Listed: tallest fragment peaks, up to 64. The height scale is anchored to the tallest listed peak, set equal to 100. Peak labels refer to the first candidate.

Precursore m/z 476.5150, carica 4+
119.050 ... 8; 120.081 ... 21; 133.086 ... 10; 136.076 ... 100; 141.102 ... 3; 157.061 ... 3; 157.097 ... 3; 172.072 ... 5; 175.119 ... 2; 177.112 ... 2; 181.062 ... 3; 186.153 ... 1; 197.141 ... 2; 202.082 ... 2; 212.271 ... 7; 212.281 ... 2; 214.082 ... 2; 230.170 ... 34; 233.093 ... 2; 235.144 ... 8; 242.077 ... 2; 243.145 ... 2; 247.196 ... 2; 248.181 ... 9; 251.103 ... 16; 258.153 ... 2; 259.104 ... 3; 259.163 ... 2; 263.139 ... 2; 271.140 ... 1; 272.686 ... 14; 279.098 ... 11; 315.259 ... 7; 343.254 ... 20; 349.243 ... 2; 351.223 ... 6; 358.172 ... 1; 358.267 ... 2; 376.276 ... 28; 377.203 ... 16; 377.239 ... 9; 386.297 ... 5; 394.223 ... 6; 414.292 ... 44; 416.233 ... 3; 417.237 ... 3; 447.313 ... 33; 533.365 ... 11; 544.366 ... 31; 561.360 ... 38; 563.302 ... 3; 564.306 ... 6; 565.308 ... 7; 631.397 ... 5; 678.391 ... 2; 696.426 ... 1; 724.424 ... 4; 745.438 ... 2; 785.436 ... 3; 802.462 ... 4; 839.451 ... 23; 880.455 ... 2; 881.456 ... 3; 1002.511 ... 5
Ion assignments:
120.081,imm. F
136.076,imm. Y
157.097,int. VG
172.072,int. GN
202.082,int. NS
230.170,intact tag
235.144,int. YV-28
251.103,int. YD-28
259.104,int. GNS
263.139,int. YV
271.140,int. VGN
272.686,y3^2
279.098,int. YD
315.259,a1
343.254,b1
358.172,int. VGNS
358.267,y1-18
376.276,y1
386.297,a2
414.292,b2
447.313,y2
533.365,a3
544.366,y3
561.360,b3
631.397,y4
696.426,a4
724.424,b4
745.438,y5
785.436,y6-17
802.462,y6
839.451,b5
1002.511,b6
Proposed peptides:
1) (tmt)-LAFYDYVGNSPAK(tmt) (99%)
Calculated mass: 1902.0293 Da | Precursor mass error: +0.8 ppm | Matched intensity: 78% | Bond coverage: 12 of 12 | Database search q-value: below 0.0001 | Protein's organism: Synechococcus elongatus

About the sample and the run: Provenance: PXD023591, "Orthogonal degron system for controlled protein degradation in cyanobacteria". The biological source of the sample is Synechococcus elongatus PCC 7942 = FACHB-805. Recorded for this sample: strain: PCC 7942; method: TMT labelling, nanoLC-MS/MS Q Exactive HF-X, HCD DDA; mixed conditions: uninduced, 2 h induced, 4 h induced degron system (3 replicates each). The proteins had been digested by trypsin.